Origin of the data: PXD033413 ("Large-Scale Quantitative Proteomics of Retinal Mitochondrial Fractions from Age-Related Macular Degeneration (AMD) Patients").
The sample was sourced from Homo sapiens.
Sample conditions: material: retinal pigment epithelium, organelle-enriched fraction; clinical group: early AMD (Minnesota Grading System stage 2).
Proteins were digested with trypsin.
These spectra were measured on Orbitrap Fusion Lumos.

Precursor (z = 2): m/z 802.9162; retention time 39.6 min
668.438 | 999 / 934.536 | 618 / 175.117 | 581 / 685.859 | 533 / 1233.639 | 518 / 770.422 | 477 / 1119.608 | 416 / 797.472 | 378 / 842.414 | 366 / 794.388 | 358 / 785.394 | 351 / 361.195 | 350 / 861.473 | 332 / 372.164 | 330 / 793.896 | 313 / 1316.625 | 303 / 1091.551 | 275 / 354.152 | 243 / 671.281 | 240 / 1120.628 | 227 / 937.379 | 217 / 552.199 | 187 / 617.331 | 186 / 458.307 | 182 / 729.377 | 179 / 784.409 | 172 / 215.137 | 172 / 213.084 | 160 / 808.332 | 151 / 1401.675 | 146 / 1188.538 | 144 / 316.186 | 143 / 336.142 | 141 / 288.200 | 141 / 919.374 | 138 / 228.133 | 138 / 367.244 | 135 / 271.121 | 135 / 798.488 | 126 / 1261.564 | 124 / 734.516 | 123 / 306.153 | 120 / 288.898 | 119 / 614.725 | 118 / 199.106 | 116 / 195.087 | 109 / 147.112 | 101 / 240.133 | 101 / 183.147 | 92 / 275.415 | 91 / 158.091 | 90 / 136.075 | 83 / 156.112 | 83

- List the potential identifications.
  FSHNGQHEPLGLLR [99%]

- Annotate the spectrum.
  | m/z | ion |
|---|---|
| 158.091 | y(1)-NH3+ |
| 175.117 | y(1)+ |
| 288.200 | y(2)+ |
| 354.152 | b(3)-H2O+ |
| 372.164 | b(3)+ |
| 458.307 | y(4)+ |
| 617.331 | y(11)++ |
| 668.438 | y(6)+ |
| 671.281 | b(6)+ |
| 685.859 | y(12)++ |
| 729.377 | y(13)++ |
| 793.896 | precursor-H2O++ |
| 794.388 | precursor-NH3++ |
| 797.472 | y(7)+ |
| 808.332 | b(7)+ |
| 919.374 | b(8)-H2O+ |
| 934.536 | y(8)+ |
| 937.379 | b(8)+ |
| 1119.608 | y(10)+ |

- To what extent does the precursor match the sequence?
  That is an error of -2.5 ppm, since the calculated m/z is 802.9182.

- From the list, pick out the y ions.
  y1, y2, y4, y6, y7, y8, y10, y11, y12 and y13.

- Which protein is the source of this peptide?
  B box and SPRY domain-containing protein (BSPRY, Q5W0U4), residues 336 to 349.

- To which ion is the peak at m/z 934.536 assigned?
  Peak m/z 934.536 -> y(8)+: the last 8 residues (HEPLGLLR), charge 1+.